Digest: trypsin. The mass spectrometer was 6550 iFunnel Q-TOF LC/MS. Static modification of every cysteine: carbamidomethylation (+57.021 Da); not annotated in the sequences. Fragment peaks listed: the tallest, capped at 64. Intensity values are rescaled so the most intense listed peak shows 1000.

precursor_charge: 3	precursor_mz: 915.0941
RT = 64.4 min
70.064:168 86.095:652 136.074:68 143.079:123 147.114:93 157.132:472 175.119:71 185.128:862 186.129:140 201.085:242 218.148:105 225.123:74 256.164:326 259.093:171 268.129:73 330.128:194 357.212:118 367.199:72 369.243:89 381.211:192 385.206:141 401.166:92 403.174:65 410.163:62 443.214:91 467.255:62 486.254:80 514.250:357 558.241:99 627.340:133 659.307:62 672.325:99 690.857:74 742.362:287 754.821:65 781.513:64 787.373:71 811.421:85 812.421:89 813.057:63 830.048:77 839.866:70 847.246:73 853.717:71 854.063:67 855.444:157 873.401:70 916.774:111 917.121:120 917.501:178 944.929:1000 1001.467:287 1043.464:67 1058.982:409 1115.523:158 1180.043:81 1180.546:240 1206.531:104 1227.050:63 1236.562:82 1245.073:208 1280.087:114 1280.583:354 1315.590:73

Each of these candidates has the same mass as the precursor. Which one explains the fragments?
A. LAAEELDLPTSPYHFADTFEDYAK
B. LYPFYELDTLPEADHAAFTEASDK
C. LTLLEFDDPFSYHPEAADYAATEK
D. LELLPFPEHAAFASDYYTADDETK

Final answer: A, LAAEELDLPTSPYHFADTFEDYAK. Matched b and y ions stand at 19 for A, 2 for B, 2 for C and 2 for D.

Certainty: near certain, 99%
Annotated peaks: immonium P 70.064 | immonium L/I 86.095 | immonium Y 136.074 | y1 147.114 | a2 157.132 | b2 185.128 | b2 M+1 186.129 | int AE 201.085 | y2 218.148 | b3 256.164 | int EE 259.093 | int AEE 330.128 | a4 357.212 | b4-H2O 367.199 | y3 381.211 | b4 385.206 | int AAEE 401.166 | int AEEL 443.214 | a5 486.254 | b5 514.250 | b6 627.340 | b7 742.362 | y21^3 830.048 | b8 855.444 | y7 873.401 | y16^2 944.929 | y17^2 1001.467 | y18^2 1058.982 | y19^2 1115.523 | y20^2 1180.043 | y10 1206.531 | y22^2 1280.087 | y23^2 1315.590